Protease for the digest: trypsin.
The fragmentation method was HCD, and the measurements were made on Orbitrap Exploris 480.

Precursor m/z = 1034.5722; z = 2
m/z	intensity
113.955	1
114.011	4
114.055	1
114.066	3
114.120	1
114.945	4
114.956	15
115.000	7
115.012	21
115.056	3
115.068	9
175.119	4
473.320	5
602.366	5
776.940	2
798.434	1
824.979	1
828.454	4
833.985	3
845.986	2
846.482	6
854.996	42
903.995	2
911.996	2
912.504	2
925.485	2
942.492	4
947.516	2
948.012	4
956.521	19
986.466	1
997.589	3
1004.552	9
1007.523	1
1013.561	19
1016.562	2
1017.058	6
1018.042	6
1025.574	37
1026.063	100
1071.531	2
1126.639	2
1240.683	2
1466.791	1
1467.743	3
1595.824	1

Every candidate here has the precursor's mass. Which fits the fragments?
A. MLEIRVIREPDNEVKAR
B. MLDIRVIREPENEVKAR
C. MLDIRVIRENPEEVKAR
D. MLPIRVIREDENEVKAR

Result: C, MLDIRVIRENPEEVKAR. How many b and y ions match? 8 for A, 13 for B, 15 for C and 8 for D.

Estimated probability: 99%
Peaks accounted for: 175.119 -> y1, 473.320 -> y4, 602.366 -> y5, 828.454 -> y7, 942.492 -> y8, 1071.531 -> y9, 854.996 -> y14++, 912.504 -> y15++, 997.589 -> b8, 1126.639 -> b9, 1240.683 -> b10, 1466.791 -> b12, 1595.824 -> b13, 911.996 -> b15++, 947.516 -> b16++, 925.485 -> y8-NH3, 845.986 -> y14-H2O++, 846.482 -> y14-NH3++, 903.995 -> y15-NH3++, 1025.574 -> precursor-H2O++, 1026.063 -> precursor-NH3++, 948.012 -> b16++ M+1